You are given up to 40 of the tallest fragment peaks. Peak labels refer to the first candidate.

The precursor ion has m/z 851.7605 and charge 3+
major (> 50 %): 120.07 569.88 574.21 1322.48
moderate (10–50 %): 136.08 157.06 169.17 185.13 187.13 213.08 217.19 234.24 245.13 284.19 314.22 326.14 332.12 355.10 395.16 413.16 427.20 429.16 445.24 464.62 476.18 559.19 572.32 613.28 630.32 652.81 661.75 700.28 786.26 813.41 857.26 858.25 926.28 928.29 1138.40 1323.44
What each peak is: y4 = 572.32, y5 +Q = 700.28, y6 +I = 813.41, y7 +L = 926.28, y9 +PD = 1138.40, y9++ = 569.88, y10++ +S = 613.28, y11 +P = 1322.48, y11++ = 661.75, b2 +[+26.0157]-AF = 245.13, b3 +S = 332.12, b4 +L = 445.24, b5 +E = 574.21, b7 +PD = 786.26, b8 +A = 857.26, b8++ = 429.16, b9 +A = 928.29, b9++ = 464.62, y1-H2O = 157.06, y11-H2O++ = 652.81, b3-H2O = 314.22, b4-H2O = 427.20, a2 = 217.19, immonium F = 120.07, immonium Y = 136.08, b8 M+1 = 858.25, y11 M+1 = 1323.44
Rank 1: [+26.0157]-AFSLEPDAAFGVPSPDLIQYFSR (85%)
Precursor mass error: +0.4 ppm; Matched intensity: 75%; Bond coverage: 14 of 22

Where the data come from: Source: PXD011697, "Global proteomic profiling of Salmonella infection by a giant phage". The sample was obtained from Salmonella phage SPN3US. Sample details: material: cells; medium: M9CA medium with glucose. Peptides were generated by digestion with trypsin. The peptides were measured on Orbitrap Fusion Lumos. Fragments were measured at unit resolution, so match them within 0.5 m/z.